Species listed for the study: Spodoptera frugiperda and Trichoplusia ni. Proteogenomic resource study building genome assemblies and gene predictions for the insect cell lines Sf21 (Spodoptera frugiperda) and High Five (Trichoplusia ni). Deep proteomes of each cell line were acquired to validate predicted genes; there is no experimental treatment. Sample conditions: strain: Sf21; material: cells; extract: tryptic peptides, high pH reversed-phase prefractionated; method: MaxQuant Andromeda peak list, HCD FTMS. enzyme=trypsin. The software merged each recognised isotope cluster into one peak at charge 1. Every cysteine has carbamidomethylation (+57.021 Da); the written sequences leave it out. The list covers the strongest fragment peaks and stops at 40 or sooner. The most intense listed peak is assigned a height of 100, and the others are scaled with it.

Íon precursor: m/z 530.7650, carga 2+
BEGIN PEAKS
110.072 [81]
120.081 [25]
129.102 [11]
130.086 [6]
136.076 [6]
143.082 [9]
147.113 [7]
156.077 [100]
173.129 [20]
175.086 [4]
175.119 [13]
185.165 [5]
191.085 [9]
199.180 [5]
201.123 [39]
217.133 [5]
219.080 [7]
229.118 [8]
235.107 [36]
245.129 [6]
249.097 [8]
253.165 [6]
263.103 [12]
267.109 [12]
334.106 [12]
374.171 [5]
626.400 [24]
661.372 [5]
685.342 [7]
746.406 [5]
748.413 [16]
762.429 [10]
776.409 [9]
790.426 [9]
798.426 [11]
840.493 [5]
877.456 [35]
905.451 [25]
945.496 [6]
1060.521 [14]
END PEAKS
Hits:
* DFLRPFEH	very strong
Calculated mass: 1059.5138 Da
Matched intensity: 64%
Backbone bonds with an ion: 5 of 7
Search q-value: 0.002
Observed mass: 1059.515 Da
Identified fragments: 110.072 (imm. H); 120.081 (imm. F); 156.077 (y1); 217.133 (int. PF-CO); 235.107 (a2); 245.129 (int. PF); 263.103 (b2); 267.109 (y2-H2O); 374.171 (int. PFE); 685.342 (y5); 748.413 (a6); 776.409 (b6); 798.426 (y6); 877.456 (a7); 905.451 (b7); 945.496 (y7); 1060.521 (precursor)